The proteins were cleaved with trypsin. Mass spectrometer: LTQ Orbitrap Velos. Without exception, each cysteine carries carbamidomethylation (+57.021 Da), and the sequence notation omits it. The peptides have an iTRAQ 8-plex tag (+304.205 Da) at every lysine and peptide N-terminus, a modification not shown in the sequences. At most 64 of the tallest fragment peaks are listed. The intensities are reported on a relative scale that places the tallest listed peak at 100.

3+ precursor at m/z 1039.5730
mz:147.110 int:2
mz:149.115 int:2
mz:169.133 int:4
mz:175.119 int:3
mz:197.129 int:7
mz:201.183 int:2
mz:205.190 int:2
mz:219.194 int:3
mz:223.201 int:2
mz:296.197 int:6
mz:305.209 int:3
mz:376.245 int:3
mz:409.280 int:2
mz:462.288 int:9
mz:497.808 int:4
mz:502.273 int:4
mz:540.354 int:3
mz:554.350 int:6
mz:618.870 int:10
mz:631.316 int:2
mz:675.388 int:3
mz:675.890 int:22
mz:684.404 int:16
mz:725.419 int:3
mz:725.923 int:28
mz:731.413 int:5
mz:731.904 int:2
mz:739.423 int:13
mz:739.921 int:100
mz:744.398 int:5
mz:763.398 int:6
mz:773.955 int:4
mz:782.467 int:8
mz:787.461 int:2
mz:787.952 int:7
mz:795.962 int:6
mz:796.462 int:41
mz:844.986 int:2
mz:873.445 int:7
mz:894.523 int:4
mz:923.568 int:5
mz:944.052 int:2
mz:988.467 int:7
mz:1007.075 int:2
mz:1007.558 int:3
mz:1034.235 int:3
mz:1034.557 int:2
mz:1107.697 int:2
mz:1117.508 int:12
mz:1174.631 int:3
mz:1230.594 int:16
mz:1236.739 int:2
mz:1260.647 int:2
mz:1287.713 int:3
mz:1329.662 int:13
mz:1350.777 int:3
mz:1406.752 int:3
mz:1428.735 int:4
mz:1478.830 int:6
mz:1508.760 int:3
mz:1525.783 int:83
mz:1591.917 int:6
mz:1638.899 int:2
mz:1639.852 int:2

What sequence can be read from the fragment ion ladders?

Precursor neutral mass is 3115.697 Da (m/z 1039.5730, charge state 3+).

Starting from water plus a proton (19.018), the y series reads from the C-terminus:
y1 175.119: +156.101 = R
y ion 502.273: +327.154 = an unassigned stretch
y ion 631.316: +129.043 = E
y ion 744.398: +113.082 = L/I
y ion 873.445: +129.047 = E
y ion 988.467: +115.022 = D
y ion 1117.508: +129.041 = E
y ion 1230.594: +113.086 = L/I
y ion 1329.662: +99.068 = V
y ion 1428.735: +99.073 = V
y ion 1525.783: +97.048 = P
Beyond the last y ion, up to the whole peptide (MH+): 1590.92 = an unassigned stretch

b series, reading in from the N-terminus, initial value a proton (1.007):
b1 376.245: +375.238 = A with the terminal +304.21
b3 923.568: +547.323 = maybe D + K(+304.21); order not shown
b5 1107.697: +184.129 = maybe A + L/I; order not shown
b6 1236.739: +129.042 = E
b7 1350.777: +114.038 = N
b8 1478.830: +128.053 = Q
b9 1591.917: +113.087 = L/I

Partial sequence: A<gap 547.323><gap 184.129>ENQLPVVLEDELE<gap 327.154>R. Each L may be isoleucine.

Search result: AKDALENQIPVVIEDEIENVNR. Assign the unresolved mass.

K(itraq8)D weighs 547.327, for the gap of 547.323.
AL weighs 184.121, for the gap of 184.129.
NVN weighs 327.154, for the gap of 327.154.
Whole peptide: calculated 3115.697 Da, measured 3115.697.

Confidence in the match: almost certain
Peak labels: 739.921 (b8 2+); 1525.783 (y13); 796.462 (b9 2+); 675.890 (b7 2+); 1230.594 (y10); 1329.662 (y11); 1117.508 (y9); 618.870 (b6 2+); 462.288 (b3 2+); 988.467 (y8); 787.952 (b9-NH3 2+); 197.129 (PV internal); 873.445 (y7); 296.197 (PVV internal); 554.350 (b5 2+); 1591.917 (b9); 763.398 (y13 2+); 1478.830 (b8); 731.413 (b8-NH3 2+); 923.568 (b3); 744.398 (y6); 1428.735 (y12); 894.523 (b11 2+); 502.273 (y4); 497.808 (b4 2+); 169.133 (PV-CO internal); 1508.760 (y13-NH3); 1350.777 (b7); 376.245 (b1); 175.119 (y1); 305.209 (whole tag); 844.986 (b10 2+); 944.052 (b12 2+); 409.280 (IPVV internal); 1236.739 (b6); 631.316 (y5); 787.461 (b9-H2O 2+); 1107.697 (b5)